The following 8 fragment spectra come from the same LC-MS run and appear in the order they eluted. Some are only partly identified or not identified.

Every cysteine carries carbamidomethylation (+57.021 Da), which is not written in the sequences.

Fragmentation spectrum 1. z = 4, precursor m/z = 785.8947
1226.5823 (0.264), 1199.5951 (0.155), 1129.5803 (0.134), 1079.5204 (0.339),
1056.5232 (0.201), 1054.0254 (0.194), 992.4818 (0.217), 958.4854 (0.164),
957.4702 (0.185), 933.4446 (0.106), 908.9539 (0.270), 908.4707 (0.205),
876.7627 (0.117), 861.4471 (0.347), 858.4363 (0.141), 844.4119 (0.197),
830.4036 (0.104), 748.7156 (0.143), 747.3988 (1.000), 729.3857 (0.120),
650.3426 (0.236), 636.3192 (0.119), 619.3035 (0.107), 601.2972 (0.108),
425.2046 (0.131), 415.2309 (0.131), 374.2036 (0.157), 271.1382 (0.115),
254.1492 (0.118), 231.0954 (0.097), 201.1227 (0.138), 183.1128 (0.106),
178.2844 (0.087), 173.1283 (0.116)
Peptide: VTAK[GG]TEGGATVTVKDDQVFSMNPPKYDK
Assignment confidence: favoured
Runners-up: VTAKTEGGATVTVK[GG]DDQVFSMNPPKYDK (outside chance)
Positional isomers that this scan does not fully resolve.
Annotated peaks, assuming the first: 173.13 = a2; 183.11 = b2-H2O; 201.12 = b2; 231.10 = internal-TE; 254.15 = b3-H2O; 374.20 = y6(2+); 415.23 = internal-TAK[GG]; 425.20 = y3; 601.30 = internal-PPKYD; 650.34 = y5; 729.39 = y6-H2O; 747.40 = y6; 844.41 = b16(2+); 858.44 = b8; 861.45 = y7; 908.47 = b17(2+); 992.48 = y8; 1079.52 = y9; 1129.58 = b11; 1226.58 = y10

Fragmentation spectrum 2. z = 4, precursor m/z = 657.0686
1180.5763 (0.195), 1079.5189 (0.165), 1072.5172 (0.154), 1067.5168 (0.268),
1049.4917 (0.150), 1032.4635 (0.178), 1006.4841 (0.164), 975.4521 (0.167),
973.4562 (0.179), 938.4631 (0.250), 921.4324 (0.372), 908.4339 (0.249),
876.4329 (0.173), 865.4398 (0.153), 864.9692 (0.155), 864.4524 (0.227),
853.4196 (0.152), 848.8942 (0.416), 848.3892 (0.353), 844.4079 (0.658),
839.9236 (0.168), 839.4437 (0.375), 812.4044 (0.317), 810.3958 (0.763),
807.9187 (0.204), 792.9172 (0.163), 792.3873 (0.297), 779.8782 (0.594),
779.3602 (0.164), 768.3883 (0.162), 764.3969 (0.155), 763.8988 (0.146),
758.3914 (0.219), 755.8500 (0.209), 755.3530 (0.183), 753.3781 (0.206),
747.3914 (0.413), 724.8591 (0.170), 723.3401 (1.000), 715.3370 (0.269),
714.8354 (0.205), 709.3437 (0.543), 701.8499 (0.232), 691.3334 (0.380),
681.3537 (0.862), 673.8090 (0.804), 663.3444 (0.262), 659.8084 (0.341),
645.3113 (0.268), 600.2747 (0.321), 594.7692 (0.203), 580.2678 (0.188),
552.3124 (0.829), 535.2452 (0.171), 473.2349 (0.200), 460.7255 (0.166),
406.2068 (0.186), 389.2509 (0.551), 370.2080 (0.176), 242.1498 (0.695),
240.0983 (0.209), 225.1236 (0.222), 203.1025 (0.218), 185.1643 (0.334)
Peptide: LQQFFNHHM[Oxidation]FVLEQEEYK[GG]K
Assignment confidence: secure
PTMs: oxidation on M9 and a diglycine remnant of ubiquitin on K18
Chemical formula: C120H173N31O34S
Explained intensity: 52%
Residues whose order the peaks leave open: L1-Q2, F4-M9, K18-K19
Annotated peaks: 225.12 = b2-NH3; 242.15 = b2; 370.21 = b3; 389.25 = y2; 406.21 = internal-YK[GG]; 460.73 = y6-H2O(2+); 552.31 = y3; 600.27 = b9(2+); 663.34 = y4-H2O; 673.81 = b10(2+); 681.35 = y4; 714.84 = b11-NH3(2+); 715.34 = b11-NH3(2+)+i; 723.34 = b11(2+); 779.88 = b12(2+); 792.39 = y5-H2O; 810.40 = y5; 844.41 = b13(2+); 908.43 = b14(2+); 921.43 = y6-NH3; 938.46 = y6; 1049.49 = y7-H2O; 1180.58 = y8

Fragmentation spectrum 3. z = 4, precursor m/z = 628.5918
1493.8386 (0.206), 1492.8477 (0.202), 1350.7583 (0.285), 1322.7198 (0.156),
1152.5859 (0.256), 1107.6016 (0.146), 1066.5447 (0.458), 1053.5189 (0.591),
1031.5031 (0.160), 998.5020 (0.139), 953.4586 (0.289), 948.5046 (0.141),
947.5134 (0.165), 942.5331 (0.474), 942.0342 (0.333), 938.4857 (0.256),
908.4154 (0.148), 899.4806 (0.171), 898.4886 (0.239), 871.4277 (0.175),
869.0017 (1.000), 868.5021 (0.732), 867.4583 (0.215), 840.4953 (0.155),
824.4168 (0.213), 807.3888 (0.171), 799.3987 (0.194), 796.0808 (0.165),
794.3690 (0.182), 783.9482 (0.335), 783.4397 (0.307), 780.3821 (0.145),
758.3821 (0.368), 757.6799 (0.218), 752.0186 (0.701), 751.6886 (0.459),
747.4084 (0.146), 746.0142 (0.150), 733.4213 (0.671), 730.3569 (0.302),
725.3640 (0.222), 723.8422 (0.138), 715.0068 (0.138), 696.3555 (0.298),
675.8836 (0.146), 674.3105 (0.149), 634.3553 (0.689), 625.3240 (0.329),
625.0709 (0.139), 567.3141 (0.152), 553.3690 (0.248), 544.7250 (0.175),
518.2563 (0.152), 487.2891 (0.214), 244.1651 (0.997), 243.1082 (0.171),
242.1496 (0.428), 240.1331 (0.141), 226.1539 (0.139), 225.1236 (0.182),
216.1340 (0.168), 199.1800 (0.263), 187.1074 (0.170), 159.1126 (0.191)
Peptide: VSAENQFGISKPLK[GG]SEEPVIPK
Assignment confidence: probable
PTMs: a diglycine remnant of ubiquitin on K14
Chemical formula: C112H183N29O36
Explained intensity: 32%
Residues whose order the peaks leave open: V1-S2, A3-Q6, G8-I9, S10-K11, P12-K14, S15-E17, P18-I20, P21-K22
Annotated peaks: 159.11 = a2; 187.11 = b2; 226.15 = y2-H2O; 240.13 = b3-H2O; 244.17 = y2; 553.37 = y5; 675.88 = y11(2+); 783.44 = y13(2+); 783.95 = y13(2+)+i; 868.50 = y15(2+); 869.00 = y15(2+)+i; 898.49 = y8; 942.03 = y16(2+); 942.53 = y16(2+)+i; 1350.76 = y11
Probably co-isolated: LQQFFNHHM[Oxidation]FVLEQEEYKK (4+, m/z 628.56): 242.15 = b2; 567.31 = y4; 696.36 = y5; 824.42 = y6; 953.46 = y7; 1066.54 = y8

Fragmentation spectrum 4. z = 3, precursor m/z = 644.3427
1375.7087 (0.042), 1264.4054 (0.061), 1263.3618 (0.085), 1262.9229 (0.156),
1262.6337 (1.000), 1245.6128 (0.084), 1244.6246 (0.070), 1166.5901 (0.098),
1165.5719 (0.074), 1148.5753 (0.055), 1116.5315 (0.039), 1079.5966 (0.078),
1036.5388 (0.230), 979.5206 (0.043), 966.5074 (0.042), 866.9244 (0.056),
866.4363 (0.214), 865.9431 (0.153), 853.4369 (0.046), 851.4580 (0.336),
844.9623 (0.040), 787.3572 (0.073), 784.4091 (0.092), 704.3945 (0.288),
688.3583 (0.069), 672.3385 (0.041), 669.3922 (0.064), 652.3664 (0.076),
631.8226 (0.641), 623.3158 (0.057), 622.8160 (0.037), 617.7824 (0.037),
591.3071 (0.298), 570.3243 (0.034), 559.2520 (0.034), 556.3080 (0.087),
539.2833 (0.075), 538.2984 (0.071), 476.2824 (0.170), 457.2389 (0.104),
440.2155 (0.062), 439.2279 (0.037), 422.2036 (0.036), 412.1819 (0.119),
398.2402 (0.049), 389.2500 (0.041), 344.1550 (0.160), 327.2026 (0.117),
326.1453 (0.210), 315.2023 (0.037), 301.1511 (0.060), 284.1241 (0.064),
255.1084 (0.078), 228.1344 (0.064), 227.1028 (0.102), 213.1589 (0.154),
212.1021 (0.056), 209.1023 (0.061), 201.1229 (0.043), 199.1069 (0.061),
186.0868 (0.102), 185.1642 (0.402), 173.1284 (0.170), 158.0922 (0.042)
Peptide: VLNASAIPEGQFIDSK[GG]K
Assignment confidence: probable
PTMs: a diglycine remnant of ubiquitin on K16
Chemical formula: C85H139N23O28
Explained intensity: 70%
Residues whose order the peaks leave open: V1-L2, S5-A6, K16-K17
Annotated peaks: 158.09 = internal-NA-CO; 185.16 = a2; 186.09 = internal-NA; 199.11 = internal-PE-CO; 213.16 = b2; 227.10 = internal-PE; 228.13 = internal-LN; 284.12 = internal-PEG; 327.20 = b3; 344.16 = internal-NASA; 389.25 = y2; 398.24 = b4; 412.18 = internal-PEGQ; 476.28 = y3; 538.30 = b6-H2O; 539.28 = b6-NH3; 556.31 = b6; 559.25 = internal-PEGQF; 591.31 = y4; 622.82 = y10-H2O(2+); 623.32 = y10-NH3(2+); 631.82 = y10(2+); 652.37 = b7-NH3; 669.39 = b7; 672.34 = internal-PEGQFI; 688.36 = y11(2+); 704.39 = y5; 851.46 = y6; 979.52 = y7; 1036.54 = y8; 1165.57 = y9; 1244.62 = y10-H2O; 1245.61 = y10-NH3; 1262.63 = y10; 1375.71 = y11

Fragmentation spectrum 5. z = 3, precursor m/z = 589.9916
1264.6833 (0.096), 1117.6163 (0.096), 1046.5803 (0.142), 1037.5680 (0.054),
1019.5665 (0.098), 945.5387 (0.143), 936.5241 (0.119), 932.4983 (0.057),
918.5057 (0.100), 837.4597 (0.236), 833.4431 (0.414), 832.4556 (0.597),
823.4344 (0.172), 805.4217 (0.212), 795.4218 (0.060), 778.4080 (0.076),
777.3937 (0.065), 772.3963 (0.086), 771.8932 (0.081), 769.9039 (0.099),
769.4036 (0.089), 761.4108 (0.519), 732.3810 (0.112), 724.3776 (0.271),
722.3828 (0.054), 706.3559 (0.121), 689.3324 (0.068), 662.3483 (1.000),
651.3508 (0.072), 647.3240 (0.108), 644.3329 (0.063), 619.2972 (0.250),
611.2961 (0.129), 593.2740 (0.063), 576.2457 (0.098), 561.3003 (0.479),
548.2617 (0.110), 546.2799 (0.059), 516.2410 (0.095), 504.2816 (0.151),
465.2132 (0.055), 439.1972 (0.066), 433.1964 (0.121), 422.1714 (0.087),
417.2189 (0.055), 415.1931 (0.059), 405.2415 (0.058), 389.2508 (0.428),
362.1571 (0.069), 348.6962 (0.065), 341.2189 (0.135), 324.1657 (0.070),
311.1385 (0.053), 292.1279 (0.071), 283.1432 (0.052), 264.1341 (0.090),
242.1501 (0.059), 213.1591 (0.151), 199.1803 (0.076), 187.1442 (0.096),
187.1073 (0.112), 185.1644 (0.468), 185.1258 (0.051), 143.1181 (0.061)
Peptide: VIQYFATIAVTGDK[GG]K
Assignment confidence: probable
PTMs: a diglycine remnant of ubiquitin on K14
Chemical formula: C81H130N20O24
Explained intensity: 63%
Residues whose order the peaks leave open: V1-I2, K14-K15
Annotated peaks: 185.16 = a2; 213.16 = b2; 242.15 = internal-IQ; 264.13 = internal-QY-CO; 283.14 = internal-YF-CO; 292.13 = internal-QY; 311.14 = internal-YF; 341.22 = b3; 389.25 = y2; 415.19 = internal-GDK[GG]; 439.20 = internal-QYF; 504.28 = b4; 516.24 = internal-TGDK[GG]; 561.30 = y4; 644.33 = y5-H2O; 651.35 = b5; 662.35 = y5; 722.38 = b6; 761.41 = y6; 769.40 = y13-H2O(2+); 769.90 = y13-NH3(2+); 778.41 = y13(2+); 805.42 = b7-H2O; 823.43 = b7; 832.46 = y7; 918.51 = b8-H2O; 936.52 = b8; 945.54 = y8; 1046.58 = y9; 1117.62 = y10; 1264.68 = b12

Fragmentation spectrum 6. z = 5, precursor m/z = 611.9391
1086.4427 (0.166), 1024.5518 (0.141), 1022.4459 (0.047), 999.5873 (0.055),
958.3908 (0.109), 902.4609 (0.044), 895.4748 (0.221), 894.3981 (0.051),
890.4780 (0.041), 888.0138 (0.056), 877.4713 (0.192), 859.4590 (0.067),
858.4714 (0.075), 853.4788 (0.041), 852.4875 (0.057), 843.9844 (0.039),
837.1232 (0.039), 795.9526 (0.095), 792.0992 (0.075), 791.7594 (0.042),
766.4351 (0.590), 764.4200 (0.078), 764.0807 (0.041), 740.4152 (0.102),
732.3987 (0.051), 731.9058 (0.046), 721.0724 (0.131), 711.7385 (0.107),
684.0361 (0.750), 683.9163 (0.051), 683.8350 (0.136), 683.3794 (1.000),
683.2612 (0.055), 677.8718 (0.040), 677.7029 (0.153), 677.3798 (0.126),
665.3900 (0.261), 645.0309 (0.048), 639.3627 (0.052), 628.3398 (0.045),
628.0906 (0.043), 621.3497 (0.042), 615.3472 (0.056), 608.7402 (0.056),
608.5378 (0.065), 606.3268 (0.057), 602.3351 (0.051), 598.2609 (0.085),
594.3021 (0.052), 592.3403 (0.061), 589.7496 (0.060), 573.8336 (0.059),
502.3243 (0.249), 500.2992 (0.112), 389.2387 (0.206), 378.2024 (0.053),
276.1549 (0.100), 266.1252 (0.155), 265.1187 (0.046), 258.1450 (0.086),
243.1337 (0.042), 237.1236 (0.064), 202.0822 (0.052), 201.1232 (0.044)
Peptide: FGKFIRIHFGTTGKLASADIETYLLEK
Assignment confidence: secure
PTMs: none
Chemical formula: C143H223N35O39
Explained intensity: 59%
Residues whose order the peaks leave open: F1-F4, I5-H8, T11-G13, E26-K27
Annotated peaks: 237.12 = internal-TY-CO; 243.13 = internal-IE; 258.15 = y2-H2O; 265.12 = internal-TY; 276.15 = y2; 378.20 = internal-TYL; 389.24 = y3; 500.30 = b8(2+); 502.32 = y4; 573.83 = b9(2+); 592.34 = b16(3+); 602.34 = b10(2+); 608.54 = precursor-NH3(5+); 608.74 = precursor-NH3(5+)+i; 621.35 = b17(3+); 645.03 = b18(3+); 665.39 = y5; 683.38 = b19(3+); 721.07 = b20(3+); 731.91 = b13(2+); 764.08 = b21(3+); 764.42 = b21(3+)+i; 766.44 = y6; 795.95 = b14(2+); 843.98 = b15-NH3(2+); 852.49 = b15(2+); 859.46 = y23(3+); 877.47 = y7-H2O; 888.01 = b16(2+); 895.47 = y7; 999.59 = b8; 1024.55 = b19(2+)

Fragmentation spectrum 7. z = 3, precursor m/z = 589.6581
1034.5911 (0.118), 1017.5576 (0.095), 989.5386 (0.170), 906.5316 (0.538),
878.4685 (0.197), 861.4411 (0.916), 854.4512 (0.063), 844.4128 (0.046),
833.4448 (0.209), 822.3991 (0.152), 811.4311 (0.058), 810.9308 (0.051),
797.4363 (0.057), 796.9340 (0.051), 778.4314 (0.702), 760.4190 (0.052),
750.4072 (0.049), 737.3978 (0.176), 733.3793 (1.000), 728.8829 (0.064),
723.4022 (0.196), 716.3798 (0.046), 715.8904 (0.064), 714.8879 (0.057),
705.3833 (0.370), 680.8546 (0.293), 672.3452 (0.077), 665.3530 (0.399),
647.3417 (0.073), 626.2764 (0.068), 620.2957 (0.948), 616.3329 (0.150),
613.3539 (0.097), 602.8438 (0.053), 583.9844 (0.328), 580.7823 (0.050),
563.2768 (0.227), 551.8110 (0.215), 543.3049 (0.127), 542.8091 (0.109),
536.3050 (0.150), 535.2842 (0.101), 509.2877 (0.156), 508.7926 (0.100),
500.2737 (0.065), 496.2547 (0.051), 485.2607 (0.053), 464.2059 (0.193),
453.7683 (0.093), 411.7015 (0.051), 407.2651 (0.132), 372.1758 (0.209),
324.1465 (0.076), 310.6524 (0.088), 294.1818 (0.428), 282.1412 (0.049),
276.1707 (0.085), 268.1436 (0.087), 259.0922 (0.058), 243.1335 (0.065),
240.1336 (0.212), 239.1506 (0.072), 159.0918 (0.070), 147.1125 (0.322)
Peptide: RFCVGLQKIEEIFK
Assignment confidence: secure
PTMs: only the fixed ones
Chemical formula: C81H131N21O21S
Explained intensity: 87%
Residues whose order the peaks leave open: R1-C3
Annotated peaks: 147.11 = y1; 243.13 = internal-IE; 259.09 = internal-EE; 276.17 = y2-H2O; 282.14 = b4(2+); 294.18 = y2; 310.65 = b5(2+); 372.18 = internal-IEE; 407.27 = y3; 453.77 = y7(2+); 464.21 = b3; 485.26 = internal-IEEI; 500.27 = internal-KIEE; 508.79 = y8-H2O(2+); 509.29 = y8-NH3(2+); 535.28 = a4; 536.31 = y4; 542.81 = b9-H2O(2+); 543.30 = b9-NH3(2+); 551.81 = b9(2+); 563.28 = b4; 583.98 = precursor-NH3(3+); 602.84 = y10(2+); 616.33 = b10(2+); 620.30 = b5; 647.34 = y5-H2O; 665.35 = y5; 672.35 = b11-NH3(2+); 680.85 = b11(2+); 705.38 = a6; 723.40 = y12-H2O(2+); 728.88 = b12-NH3(2+); 733.38 = b6; 737.40 = b12(2+); 760.42 = y6-H2O; 778.43 = y6; 796.93 = y13-H2O(2+); 797.44 = y13-H2O(2+)+i; 810.93 = b13(2+); 811.43 = b13(2+)+i; 833.44 = a7; 844.41 = b7-NH3; 861.44 = b7; 906.53 = y7; 989.54 = b8; 1017.56 = y8-NH3; 1034.59 = y8

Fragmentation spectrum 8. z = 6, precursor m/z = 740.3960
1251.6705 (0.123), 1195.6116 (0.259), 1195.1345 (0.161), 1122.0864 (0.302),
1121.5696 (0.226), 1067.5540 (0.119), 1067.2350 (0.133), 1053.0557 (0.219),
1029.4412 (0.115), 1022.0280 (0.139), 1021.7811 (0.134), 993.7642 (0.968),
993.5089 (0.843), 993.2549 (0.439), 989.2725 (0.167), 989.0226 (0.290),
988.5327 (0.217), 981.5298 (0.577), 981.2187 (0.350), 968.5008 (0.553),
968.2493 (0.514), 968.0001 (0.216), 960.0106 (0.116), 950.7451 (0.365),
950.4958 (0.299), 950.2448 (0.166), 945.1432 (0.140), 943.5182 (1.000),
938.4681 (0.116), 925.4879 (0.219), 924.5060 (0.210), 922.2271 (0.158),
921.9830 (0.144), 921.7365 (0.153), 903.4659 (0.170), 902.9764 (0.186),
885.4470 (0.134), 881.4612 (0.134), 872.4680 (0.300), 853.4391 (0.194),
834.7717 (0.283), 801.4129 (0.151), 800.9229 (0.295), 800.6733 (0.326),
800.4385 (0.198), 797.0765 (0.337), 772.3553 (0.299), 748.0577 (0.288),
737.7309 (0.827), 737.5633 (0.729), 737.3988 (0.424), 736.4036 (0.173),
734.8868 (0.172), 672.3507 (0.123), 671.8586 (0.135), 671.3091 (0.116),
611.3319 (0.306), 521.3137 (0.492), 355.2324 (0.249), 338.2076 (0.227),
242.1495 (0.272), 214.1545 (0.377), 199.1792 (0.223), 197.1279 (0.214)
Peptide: QLLLTADDRVNPCIGGVILFHETLYQKADDGRPFPQVIK
Assignment confidence: probable
PTMs: only the fixed ones
Chemical formula: C200H318N54O58S
Explained intensity: 49%
Residues whose order the peaks leave open: Q1-L2, L4-C13, G16-V17, T23-L24, Y25-K27, A28-D30, G31-K39
Annotated peaks: 214.15 = a2; 242.15 = b2; 338.21 = b3-NH3; 355.23 = b3; 521.31 = y9(2+); 611.33 = b11-H2O(2+); 671.86 = y12(2+); 737.40 = precursor-H2O(6+); 737.56 = precursor-NH3(6+); 737.73 = precursor-NH3(6+)+i; 748.06 = y19(3+); 797.08 = y20(3+); 834.77 = y21(3+); 853.44 = b8-NH3; 872.47 = y22(3+); 881.46 = y15(2+); 902.98 = b17-H2O(2+); 903.47 = b17-NH3(2+); 924.51 = y24(3+); 943.52 = y25(3+); 960.01 = b18-NH3(2+); 968.50 = b18(2+); 981.22 = y26(3+); 988.53 = y17(2+); 1053.06 = y18(2+); 1121.57 = y19(2+); 1195.13 = y20(2+); 1251.67 = y21(2+)

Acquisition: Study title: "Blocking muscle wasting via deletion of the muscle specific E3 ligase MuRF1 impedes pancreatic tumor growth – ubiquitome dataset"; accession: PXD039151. The biological material was derived from Mus musculus. Experimental condition: material: tibialis anterior muscle (pooled); extract: diGly (K-ε-GG) ubiquitin remnant peptide enrichment. Protein cleavage by trypsin. Spectra from Orbitrap Fusion Lumos, fragmentation method HCD.